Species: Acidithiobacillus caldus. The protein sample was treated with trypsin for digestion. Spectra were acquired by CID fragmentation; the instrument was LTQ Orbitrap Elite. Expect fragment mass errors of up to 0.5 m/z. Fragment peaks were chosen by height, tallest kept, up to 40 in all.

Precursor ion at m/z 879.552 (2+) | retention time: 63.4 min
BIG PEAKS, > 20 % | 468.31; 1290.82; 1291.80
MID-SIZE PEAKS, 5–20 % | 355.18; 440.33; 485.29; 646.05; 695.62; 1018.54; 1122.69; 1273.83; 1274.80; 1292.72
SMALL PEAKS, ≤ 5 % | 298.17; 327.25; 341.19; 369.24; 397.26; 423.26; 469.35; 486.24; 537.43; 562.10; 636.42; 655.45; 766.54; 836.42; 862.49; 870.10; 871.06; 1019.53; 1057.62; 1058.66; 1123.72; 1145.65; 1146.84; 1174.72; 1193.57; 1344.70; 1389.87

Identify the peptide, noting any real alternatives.
LLAAVPAPVATVAVPIQK
Estimated probability: 99%

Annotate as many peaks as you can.
y4 at 485.29, y6 at 655.45, y11 at 1122.69, y11²⁺ at 562.10, y13 at 1290.82, y13²⁺ at 646.05, y14 at 1389.87, y14²⁺ at 695.62, y16²⁺ at 766.54, b3 at 298.17, b4 at 369.24, b5 at 468.31, b7 at 636.42, b13 at 1174.72, b14 at 1273.83, a4 at 341.19, a5 at 440.33, a6 at 537.43, b5 iso1 at 469.35, y4 iso1 at 486.24, y11 iso1 at 1123.72, b14 iso1 at 1274.80, y13 iso1 at 1291.80

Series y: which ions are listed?
y4, y6, y11, y13, y14 and y16.

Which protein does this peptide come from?
3-deoxy-manno-octulosonate cytidylyltransferase (kdsB, A0A1E7YYF8), residues 115 to 132.

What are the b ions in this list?
b3, b4, b5, b7, b13 and b14.

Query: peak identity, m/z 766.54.
The ion observed at m/z 766.54 is y16²⁺. It represents the last 16 residues (AAVPAPVATVAVPIQK), charge 2+.